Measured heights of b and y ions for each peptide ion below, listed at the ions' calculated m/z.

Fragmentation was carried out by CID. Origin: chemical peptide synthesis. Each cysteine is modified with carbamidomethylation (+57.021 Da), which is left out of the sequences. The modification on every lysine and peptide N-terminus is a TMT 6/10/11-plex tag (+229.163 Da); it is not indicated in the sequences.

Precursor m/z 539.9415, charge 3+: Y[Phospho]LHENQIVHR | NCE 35
362.175=100 <b3^2+>
483.718=97 <b5^2+>
426.696=67 <b4^2+>
722.353=66 <b9^2+>
547.747=62 <b6^2+>
604.289=62 <b7^2+>
723.343=58 <b3>
411.246=55 <y3>
524.330=53 <y4>
766.432=49 <y6>
653.823=40 <b8^2+>
652.389=34 <y5>
175.119=23 <y1>
895.474=22 <y7>
312.178=21 <y2>
448.241=13 <y7^2+>
852.385=12 <b4>
586.284=11 <b2>
383.720=9 <y6^2+>
473.200=7 <b1>
516.770=5 <y8^2+>
573.312=4 <y9^2+>
966.428=4 <b5>
1306.639=4 <b8>
1207.571=2 <b7>
326.698=1 <y5^2+>

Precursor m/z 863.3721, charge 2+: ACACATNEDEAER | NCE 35
1222.503=100 <b9>
504.241=86 <y4>
692.306=34 <b4>
763.343=34 <b5>
1107.476=31 <b8>
619.268=26 <y5>
1551.625=26 <b12>
1351.546=25 <b10>
1425.537=24 <y12>
461.238=23 <b2>
1194.469=23 <y10>
375.199=20 <y3>
1034.438=20 <y9>
963.401=19 <y8>
532.275=18 <b3>
1265.506=17 <y11>
978.433=15 <b7>
301.207=14 <b1>
1422.583=9 <b11>
748.311=6 <y6>
864.391=3 <b6>
304.162=1 <y2>
713.272=1 <y12^2+>

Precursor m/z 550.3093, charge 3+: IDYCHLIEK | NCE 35
459.721=100 <b5^2+>
618.402=67 <y3>
516.263=64 <b6^2+>
505.318=47 <y2>
781.375=26 <b4>
731.486=19 <y4>
376.276=14 <y1>
458.281=13 <b2>
572.805=12 <b7^2+>
637.326=11 <b8^2+>
434.776=8 <y5^2+>
596.323=8 <y7^2+>
918.434=7 <b5>
621.345=3 <b3>
514.792=2 <y6^2+>
343.254=1 <b1>
653.837=1 <y8^2+>
868.545=1 <y5>

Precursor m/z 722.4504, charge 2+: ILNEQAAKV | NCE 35
663.911=100 <b8^2+>
1101.646=47 <y8>
988.562=29 <y7>
343.254=28 <b1>
699.424=27 <b4>
745.477=19 <y5>
456.338=17 <b2>
617.418=17 <y4>
475.344=16 <y2>
827.482=16 <b5>
546.381=15 <y3>
898.520=15 <b6>
874.520=13 <y6>
570.381=12 <b3>
969.557=10 <b7>
551.327=3 <y8^2+>

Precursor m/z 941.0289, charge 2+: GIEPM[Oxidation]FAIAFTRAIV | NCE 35
529.318=100 <b3>
1352.740=67 <y12>
882.489=50 <b14^2+>
400.276=33 <b2>
777.462=33 <y7>
790.429=17 <b12^2+>
825.947=17 <b13^2+>
1104.596=17 <b8>

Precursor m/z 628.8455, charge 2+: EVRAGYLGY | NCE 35
538.309=100 <b8^2+>
898.478=81 <y8>
509.798=65 <b7^2+>
453.256=45 <b6^2+>
359.213=39 <b1>
239.103=18 <y2>
905.504=18 <b6>
458.281=14 <b2>
1018.588=14 <b7>
572.271=12 <y5>
799.410=12 <y7>
614.382=10 <b3>
371.724=9 <b5^2+>
1075.610=9 <b8>
352.187=7 <y3>
182.081=6 <y1>
742.441=6 <b5>
515.250=5 <y4>
343.213=4 <b4^2+>
685.419=3 <b4>
643.309=2 <y6>